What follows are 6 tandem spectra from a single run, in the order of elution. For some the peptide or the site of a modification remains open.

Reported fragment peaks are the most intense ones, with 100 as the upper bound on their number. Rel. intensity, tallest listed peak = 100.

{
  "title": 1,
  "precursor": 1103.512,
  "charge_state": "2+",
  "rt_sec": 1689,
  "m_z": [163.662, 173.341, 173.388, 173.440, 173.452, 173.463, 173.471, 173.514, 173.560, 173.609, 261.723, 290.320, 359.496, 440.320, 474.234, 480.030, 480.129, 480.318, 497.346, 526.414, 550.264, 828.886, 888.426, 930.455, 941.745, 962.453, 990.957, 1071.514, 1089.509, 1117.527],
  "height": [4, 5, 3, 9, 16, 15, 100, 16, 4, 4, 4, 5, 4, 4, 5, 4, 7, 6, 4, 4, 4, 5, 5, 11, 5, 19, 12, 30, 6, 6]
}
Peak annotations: 474.23: y4 | 550.26: b7 | 828.89: y17++ | 888.43: b11 | 930.46: y20-CH4SO++ | 962.45: y20++ | 990.96: y21++ | 1071.51: precursor-CH4SO++ | 1089.51: y10 | 1117.53: b14
Peptide call: GPAGPP[Oxidation]GPP[Oxidation]GAAGTP[Oxidation]GLQGM[Oxidation]P[Oxidation]GER
Certainty: doubtful, 35%

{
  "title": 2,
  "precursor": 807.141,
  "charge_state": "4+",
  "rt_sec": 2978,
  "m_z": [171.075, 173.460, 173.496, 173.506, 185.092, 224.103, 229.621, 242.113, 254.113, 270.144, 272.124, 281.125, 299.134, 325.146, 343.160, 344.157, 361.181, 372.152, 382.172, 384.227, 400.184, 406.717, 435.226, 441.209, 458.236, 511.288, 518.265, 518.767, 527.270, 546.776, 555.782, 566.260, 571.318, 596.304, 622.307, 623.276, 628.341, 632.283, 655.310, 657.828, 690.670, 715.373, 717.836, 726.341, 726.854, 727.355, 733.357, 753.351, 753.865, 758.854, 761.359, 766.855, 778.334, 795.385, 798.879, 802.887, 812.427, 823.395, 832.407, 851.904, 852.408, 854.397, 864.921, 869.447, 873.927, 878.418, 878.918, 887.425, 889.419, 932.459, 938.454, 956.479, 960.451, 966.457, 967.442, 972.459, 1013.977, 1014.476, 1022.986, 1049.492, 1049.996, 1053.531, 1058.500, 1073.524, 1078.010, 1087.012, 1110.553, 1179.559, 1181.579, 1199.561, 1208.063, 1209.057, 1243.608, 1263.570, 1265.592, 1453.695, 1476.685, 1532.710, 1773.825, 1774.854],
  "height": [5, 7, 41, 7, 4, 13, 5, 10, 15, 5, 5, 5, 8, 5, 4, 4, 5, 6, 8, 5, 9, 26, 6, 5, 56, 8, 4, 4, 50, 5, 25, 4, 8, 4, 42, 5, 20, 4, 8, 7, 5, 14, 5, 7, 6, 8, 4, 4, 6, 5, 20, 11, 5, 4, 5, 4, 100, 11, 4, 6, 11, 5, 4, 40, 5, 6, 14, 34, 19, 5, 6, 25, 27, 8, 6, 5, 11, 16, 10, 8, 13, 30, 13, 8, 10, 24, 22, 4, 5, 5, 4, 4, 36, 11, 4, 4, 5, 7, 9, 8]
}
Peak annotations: 171.08: internal P[Oxidation]G | 185.09: internal PS | 224.10: b3-H2O | 229.62: y4++ | 242.11: b3 | 254.11: internal P[Oxidation]GT-H2O | 270.14: internal P[Oxidation]GV | 272.12: internal P[Oxidation]GT | 281.13: b4-H2O | 299.13: b4 | 343.16: internal AP[Oxidation]GT | 344.16: y3-NH3 | 361.18: y3 | 400.18: internal P[Oxidation]GTAG | 406.72: y8++ | 435.23: y9++ | 441.21: y4-NH3 | 458.24: y4 | 511.29: internal P[Oxidation]GVLGA | 518.27: y11-H2O++ | 518.77: y11-H2O++ 13C | 527.27: y11++ | 546.78: y12-H2O++ | 555.78: y12++ | 566.26: b7 | 571.32: y5 | 623.28: b14-H2O++ | 628.34: y6 | 632.28: b14++ | 715.37: y7 | 726.85: y16++ | 727.36: y16++ 13C | 753.87: y17-NH3++ | 766.86: b17++ | 778.33: b9 | 802.89: precursor-NH3++++ | 812.43: y8 | 823.40: b18++ | 851.90: b19++ | 852.41: b19++ 13C | 869.45: y9 | 878.42: b20-H2O++ | 878.92: b20-NH3++ | 887.43: b20++ | 956.48: y10 | 972.46: b22++ | 1013.98: b23-H2O++ | 1014.48: b23-NH3++ | 1022.99: b23++ | 1049.49: b24-H2O++ | 1050.00: b24-NH3++ | 1053.53: y11 | 1058.50: b24++ | 1078.01: b25-H2O++ | 1087.01: b25++ | 1110.55: y12 | 1181.58: y13 | 1263.57: b14 | 1532.71: b17 | 1773.83: b20
Peptide call: GPSGPP[Oxidation]GPDGNKGEP[Oxidation]GVLGAP[Oxidation]GTAGPSGPSGLPGER
Certainty: leaning, 70%

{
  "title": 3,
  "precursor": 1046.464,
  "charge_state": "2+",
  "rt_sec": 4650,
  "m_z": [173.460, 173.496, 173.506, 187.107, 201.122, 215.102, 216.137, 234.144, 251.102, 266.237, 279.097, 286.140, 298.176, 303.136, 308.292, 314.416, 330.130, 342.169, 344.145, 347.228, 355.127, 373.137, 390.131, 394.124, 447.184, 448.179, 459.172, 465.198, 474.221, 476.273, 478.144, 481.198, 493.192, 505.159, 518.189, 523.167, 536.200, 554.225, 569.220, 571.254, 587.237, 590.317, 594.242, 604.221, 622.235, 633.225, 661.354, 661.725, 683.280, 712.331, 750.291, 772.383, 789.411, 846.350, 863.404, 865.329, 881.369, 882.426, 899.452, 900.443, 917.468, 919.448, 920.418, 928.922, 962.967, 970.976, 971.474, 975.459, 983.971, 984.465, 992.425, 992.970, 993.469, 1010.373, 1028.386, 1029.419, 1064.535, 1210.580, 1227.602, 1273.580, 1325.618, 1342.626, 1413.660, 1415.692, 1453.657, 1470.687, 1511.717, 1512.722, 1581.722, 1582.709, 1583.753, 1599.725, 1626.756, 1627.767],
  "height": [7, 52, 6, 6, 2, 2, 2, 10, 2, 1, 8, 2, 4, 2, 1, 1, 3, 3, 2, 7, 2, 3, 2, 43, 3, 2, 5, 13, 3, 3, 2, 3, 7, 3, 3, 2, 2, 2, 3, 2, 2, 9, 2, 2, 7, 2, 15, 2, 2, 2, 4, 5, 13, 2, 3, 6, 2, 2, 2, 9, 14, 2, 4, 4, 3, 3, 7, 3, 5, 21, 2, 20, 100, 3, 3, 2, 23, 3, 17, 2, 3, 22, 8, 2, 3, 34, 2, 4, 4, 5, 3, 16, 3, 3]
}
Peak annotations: 187.11: internal DV-CO | 201.12: internal LS | 215.10: internal DV | 216.14: y2-H2O | 234.14: y2 | 251.10: a2 | 279.10: b2 | 286.14: internal VEG | 330.13: internal DDV | 344.15: internal DVE | 347.23: y3 | 373.14: internal EGAN[Deamidated] | 394.12: b3 | 459.17: internal DDVE | 465.20: a4 | 476.27: y4 | 493.19: b4 | 554.23: internal N[Deamidated]YFQ | 590.32: y5 | 594.24: a5 | 604.22: b5-H2O | 622.24: b5 | 661.35: y6 | 750.29: b7 | 772.38: y7-NH3 | 789.41: y7 | 865.33: b8 | 899.45: y8-H2O | 900.44: y8-NH3 | 917.47: y8 | 1010.37: b9-H2O | 1028.39: b9 | 1064.54: y9 | 1210.58: y10-NH3 | 1227.60: y10 | 1342.63: y11 | 1413.66: y12 | 1453.66: y13-NH3 | 1470.69: y13 | 1581.72: y14-H2O | 1582.71: y14-NH3 | 1599.73: y14
Peptide call: YDDVEGAN[Deamidated]YFQQANELSK
Certainty: confident, 99%
Monoisotopic mass: 2090.9069 Da | Share of listed intensity explained: 52%

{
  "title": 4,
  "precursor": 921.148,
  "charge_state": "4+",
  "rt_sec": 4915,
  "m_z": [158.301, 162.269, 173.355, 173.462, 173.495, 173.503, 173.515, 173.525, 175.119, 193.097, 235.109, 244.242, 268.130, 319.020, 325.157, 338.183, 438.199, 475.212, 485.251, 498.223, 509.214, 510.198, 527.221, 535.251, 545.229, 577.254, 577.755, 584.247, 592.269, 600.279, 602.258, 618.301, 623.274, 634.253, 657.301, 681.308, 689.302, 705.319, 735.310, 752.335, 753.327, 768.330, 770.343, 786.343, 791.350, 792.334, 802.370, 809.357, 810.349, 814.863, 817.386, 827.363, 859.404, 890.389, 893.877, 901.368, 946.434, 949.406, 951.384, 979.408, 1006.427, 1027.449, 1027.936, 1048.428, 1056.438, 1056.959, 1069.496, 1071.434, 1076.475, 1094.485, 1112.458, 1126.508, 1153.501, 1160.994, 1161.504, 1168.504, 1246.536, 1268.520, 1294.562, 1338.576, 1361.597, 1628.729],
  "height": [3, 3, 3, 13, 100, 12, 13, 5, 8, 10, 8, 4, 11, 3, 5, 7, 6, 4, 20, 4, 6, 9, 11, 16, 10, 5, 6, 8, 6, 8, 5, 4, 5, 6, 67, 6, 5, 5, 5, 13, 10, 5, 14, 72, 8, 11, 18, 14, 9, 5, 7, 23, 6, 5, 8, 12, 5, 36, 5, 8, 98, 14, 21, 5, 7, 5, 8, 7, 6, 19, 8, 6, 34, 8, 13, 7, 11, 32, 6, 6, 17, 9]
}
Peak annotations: 175.12: y1 | 268.13: internal GPP[Oxidation] | 338.18: y2 | 438.20: internal P[Oxidation]GP[Oxidation]PG | 475.21: y7++ | 485.25: y3 | 527.22: b6-H2O | 535.25: internal PP[Oxidation]GP[Oxidation]PG | 545.23: b6 | 577.25: y9++ | 577.76: y9++ 13C | 584.25: b7-H2O | 600.28: y4 | 602.26: b7 | 657.30: y5 | 752.34: b9-H2O | 753.33: b9-NH3 | 768.33: y6-H2O | 770.34: b9 | 786.34: y6 | 809.36: b10-H2O | 810.35: b10-NH3 | 827.36: b10 | 893.88: y16++ | 949.41: y7 | 1006.43: y8 | 1076.48: b13-H2O | 1094.49: b13 | 1112.46: y21++ | 1153.50: y9 | 1160.99: y22++ | 1161.50: y22++ 13C | 1268.52: y10 | 1294.56: y25++ | 1361.60: b16 | 1628.73: b19
Peptide call: GSQGSQGPAGPP[Oxidation]GP[Oxidation]PGPP[Oxidation]GP[Oxidation]PGPSGGGYDFGYEGDFYR
Certainty: doubtful, 25%
Next best: GSQGSQGPAGP[Oxidation]PGP[Oxidation]PGPP[Oxidation]GPP[Oxidation]GPSGGGYDFGYEGDFYR, doubtful, 25%; GSQGSQGPAGP[Oxidation]PGPP[Oxidation]GPP[Oxidation]GP[Oxidation]PGPSGGGYDFGYEGDFYR, doubtful, 25%

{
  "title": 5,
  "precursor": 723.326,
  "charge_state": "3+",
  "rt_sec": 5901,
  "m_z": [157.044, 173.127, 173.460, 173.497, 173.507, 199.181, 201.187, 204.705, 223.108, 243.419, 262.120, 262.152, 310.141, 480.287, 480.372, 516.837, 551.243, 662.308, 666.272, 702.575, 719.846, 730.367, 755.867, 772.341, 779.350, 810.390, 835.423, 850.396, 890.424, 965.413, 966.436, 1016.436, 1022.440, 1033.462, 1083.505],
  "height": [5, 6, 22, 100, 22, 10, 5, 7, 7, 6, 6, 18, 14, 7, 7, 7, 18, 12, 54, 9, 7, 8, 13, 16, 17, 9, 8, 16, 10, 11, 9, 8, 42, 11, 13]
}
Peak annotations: 199.18: a2 | 262.12: internal FN | 262.15: y2 | 551.24: y5 | 666.27: y6 | 772.34: b7 | 779.35: y7 | 850.40: y8 | 965.41: y9 | 1016.44: b9-NH3 | 1022.44: y10 | 1033.46: b9
Peptide call: LLEDGEDFNLGDALDSSN[Deamidated]SR
Certainty: fairly confident, 90%
Monoisotopic mass: 2166.9553 Da | Share of listed intensity explained: 42%

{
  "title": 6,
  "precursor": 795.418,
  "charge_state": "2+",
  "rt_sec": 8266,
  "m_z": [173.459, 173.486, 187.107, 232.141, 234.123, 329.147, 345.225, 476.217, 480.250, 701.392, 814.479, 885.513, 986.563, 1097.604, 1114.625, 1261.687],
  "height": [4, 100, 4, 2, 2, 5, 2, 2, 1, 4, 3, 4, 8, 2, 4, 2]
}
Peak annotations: 187.11: a2 | 232.14: y2 | 329.15: b3 | 345.23: y3 | 476.22: b4 | 701.39: y6 | 814.48: y7 | 885.51: y8 | 986.56: y9 | 1097.60: y10-NH3 | 1114.63: y10 | 1261.69: y11
Peptide call: N[Deamidated]VNFQTAINEILGR
Certainty: leaning, 65%
Next best: NVN[Deamidated]FQTAINEILGR, doubtful, 35%

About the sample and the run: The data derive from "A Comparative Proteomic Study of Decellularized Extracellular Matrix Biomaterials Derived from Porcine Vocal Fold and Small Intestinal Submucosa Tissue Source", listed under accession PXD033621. The analysed material came from Sus scrofa. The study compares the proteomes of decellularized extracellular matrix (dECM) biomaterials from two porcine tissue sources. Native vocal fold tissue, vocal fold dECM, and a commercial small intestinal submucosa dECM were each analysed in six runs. Vocal fold dECM made by NaCl lysis, nuclease and isopropanol washes, then cryomilling. Lysates run as a single stacking gel band, reduced with DTT, alkylated with iodoacetic acid, trypsin digested. Nano-LC C18 3 h gradient, Orbitrap Fusion, HCD top speed. Sample details: material: vocal fold; treatment: native (not decellularized). Protease: trypsin. What were the spectra measured on? Orbitrap Fusion.